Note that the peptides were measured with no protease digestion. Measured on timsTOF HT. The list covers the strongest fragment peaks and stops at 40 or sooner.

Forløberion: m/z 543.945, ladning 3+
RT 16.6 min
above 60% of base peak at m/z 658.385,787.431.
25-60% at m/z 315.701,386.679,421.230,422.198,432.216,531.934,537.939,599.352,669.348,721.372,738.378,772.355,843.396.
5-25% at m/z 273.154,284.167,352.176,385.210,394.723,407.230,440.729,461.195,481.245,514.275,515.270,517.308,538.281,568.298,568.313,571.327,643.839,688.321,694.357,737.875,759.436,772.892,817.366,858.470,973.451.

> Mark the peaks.
284.167,y2 +KH
421.230,y3 +H
568.298,y4 +F
669.348,y5 +T
772.355,y6 +C
386.679,y6²⁺
843.396,y7 +A
422.198,y7²⁺
721.372,y12²⁺
432.216,b4
273.154,b5²⁺ +L
658.385,b6 +L
787.431,b7 +E
858.470,b8 +A
481.245,b9²⁺ +C
737.875,b13²⁺
385.210,b7-H2O²⁺
759.436,a7
537.939,prec-H2O³⁺
514.275,internal TFHK

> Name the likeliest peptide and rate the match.
1) STSRLLEACTFHKH	99%

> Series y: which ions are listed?
y2, y3, y4, y5, y6, y7 and y12.

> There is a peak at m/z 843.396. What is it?
At m/z 843.396 the ion is y7, which denotes the last 7 residues (ACTFHKH), charge 1+.

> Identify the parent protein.
Serotransferrin (Tf, Q921I1), residues 684 to 697.